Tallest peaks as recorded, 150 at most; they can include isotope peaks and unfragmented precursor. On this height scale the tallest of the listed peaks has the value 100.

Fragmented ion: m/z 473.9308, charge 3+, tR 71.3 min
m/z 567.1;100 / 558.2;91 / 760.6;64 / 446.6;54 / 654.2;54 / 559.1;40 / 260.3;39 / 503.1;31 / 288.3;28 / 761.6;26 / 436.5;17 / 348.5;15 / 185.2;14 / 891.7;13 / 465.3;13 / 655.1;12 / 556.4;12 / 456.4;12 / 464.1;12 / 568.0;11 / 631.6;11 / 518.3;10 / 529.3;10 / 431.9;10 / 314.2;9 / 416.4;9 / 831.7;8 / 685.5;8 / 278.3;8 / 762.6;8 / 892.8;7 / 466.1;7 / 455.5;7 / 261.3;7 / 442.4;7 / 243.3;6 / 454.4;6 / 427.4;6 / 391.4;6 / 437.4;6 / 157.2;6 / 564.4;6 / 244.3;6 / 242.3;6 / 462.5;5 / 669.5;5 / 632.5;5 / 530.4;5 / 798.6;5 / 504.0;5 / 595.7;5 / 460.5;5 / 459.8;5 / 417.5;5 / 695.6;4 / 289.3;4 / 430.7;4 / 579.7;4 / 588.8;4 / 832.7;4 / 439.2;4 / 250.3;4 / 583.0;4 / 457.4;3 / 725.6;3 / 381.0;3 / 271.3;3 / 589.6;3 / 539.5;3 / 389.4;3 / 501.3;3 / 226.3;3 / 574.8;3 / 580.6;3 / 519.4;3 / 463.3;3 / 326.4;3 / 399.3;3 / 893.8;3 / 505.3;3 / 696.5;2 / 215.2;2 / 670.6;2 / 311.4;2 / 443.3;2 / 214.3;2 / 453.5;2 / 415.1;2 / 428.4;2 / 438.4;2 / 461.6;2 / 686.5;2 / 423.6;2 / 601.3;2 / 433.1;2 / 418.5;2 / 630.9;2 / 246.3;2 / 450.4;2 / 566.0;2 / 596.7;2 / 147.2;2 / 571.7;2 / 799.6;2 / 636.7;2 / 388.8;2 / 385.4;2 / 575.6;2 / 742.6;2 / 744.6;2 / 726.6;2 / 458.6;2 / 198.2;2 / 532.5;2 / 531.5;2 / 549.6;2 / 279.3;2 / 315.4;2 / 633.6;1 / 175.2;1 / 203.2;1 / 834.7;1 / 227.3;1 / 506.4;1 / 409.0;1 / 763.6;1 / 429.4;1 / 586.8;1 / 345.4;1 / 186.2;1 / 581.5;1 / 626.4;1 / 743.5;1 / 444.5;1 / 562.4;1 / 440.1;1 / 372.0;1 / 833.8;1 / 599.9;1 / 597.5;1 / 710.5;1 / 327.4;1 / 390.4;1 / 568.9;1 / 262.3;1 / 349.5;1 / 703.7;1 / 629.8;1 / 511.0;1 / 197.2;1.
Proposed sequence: LC[+71.0371]QIPVHGASVPK
Conf.: probable, 90%
Chemical formula: C63H106N18O17S
Calculated mass: 1418.7704 Da
Bond coverage: 6 of 12
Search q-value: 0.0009
Source protein: Latent-transforming growth factor beta-binding protein 1 (LTBP1, Q14766)
Position in protein: 429-441
Precursor neutral mass: 1418.771 Da
Stretches of unproven order: P5-V6, G8-K13
Annotation: {"558.2": "y6", "695.6": "y7 +H", "348.5": "y7++", "891.7": "y9 +PV", "446.6": "y9++", "503.1": "y10++ +I", "567.1": "y11++ +Q", "654.2": "y12++ +C[+71.0371]", "436.5": "y12+++", "288.3": "b2 +LC[+71.0371]", "416.4": "b3 +Q", "529.3": "b4 +I", "725.6": "b6 +PV", "431.9": "b7++ +H", "260.3": "a2", "559.1": "y6 isotope", "696.5": "y7 isotope", "726.6": "b6 isotope", "892.8": "y9 isotope"}

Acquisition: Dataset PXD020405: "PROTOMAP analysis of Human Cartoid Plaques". Derived from Homo sapiens. Experimental condition: material: carotid atherosclerotic plaque tissue; clinical group: carotid atherosclerosis; method: SDS-PAGE in-gel tryptic digest, label-free LC-MS/MS; fraction: gel band 2. The digesting enzyme was trypsin. The data were collected using CID fragmentation. Expect fragment mass errors of up to 0.5 m/z.